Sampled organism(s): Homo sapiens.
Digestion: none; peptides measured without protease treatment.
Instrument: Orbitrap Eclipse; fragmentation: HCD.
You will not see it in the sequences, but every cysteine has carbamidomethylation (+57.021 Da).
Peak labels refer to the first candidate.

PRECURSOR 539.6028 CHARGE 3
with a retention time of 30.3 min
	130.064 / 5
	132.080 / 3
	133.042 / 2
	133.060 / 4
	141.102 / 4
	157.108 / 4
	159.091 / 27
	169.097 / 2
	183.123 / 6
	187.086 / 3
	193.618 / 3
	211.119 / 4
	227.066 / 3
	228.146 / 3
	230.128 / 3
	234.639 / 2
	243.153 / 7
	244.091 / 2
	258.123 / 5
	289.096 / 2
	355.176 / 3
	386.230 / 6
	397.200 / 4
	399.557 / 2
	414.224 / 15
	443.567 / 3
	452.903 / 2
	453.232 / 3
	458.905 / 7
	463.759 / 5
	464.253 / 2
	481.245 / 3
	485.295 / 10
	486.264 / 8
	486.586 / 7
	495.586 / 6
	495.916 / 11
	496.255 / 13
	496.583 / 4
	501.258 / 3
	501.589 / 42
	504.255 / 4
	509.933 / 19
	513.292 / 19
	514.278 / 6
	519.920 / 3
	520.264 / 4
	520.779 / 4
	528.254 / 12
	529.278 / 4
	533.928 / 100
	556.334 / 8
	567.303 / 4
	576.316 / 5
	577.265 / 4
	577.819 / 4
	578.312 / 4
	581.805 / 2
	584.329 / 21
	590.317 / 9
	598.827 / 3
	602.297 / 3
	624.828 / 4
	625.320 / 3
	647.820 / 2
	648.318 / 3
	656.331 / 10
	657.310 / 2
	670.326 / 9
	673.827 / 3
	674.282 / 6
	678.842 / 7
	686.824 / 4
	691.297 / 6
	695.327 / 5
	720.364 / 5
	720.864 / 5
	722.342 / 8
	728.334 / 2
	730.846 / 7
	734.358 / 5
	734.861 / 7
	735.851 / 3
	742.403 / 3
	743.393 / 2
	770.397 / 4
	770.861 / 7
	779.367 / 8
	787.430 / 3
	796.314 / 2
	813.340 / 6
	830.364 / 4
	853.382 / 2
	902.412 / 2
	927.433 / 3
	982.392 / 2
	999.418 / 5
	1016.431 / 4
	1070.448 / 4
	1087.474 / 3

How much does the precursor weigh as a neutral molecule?
With 1.00728 as the proton mass, (m/z − 1.00728) × 3 = 1615.787 Da.

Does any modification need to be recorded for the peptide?
No, none to report.

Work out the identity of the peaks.
immonium C(cam) 133.042
y1+ 133.060
immonium W 159.091
b2-NH3+ 211.119
b2+ 228.146
AW-CO internal 230.128
y2-NH3+ 244.091
AW internal 258.123
CQ internal 289.096
a3+ 386.230
b3-NH3+ 397.200
b3+ 414.224
b7++ 463.759
a4+ 485.295
b4+ 513.292
b8++ 520.779
p-NH3+++ 533.928
a5+ 556.334
b5-NH3+ 567.303
b5+ 584.329
b9-NH3++ 590.317
b9++ 598.827
y9++ 602.297
b10-NH3++ 670.326
b10++ 678.842
y10-NH3++ 686.824
y5+ 691.297
y10++ 695.327
y11-NH3++ 722.342
y11++ 730.846
b11-NH3++ 734.358
b11-NH3++ isotope 734.861
b6+ 770.397
y6-NH3+ 830.364
y7-NH3+ 1016.431
y8-NH3+ 1087.474

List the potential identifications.
RAWVAWRNRCQN [very high]

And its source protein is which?
Lysozyme C (LYZ, P61626), residues 125 to 136.

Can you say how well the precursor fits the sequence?
The calculated m/z comes out at 539.6040, for an error of -2.3 ppm.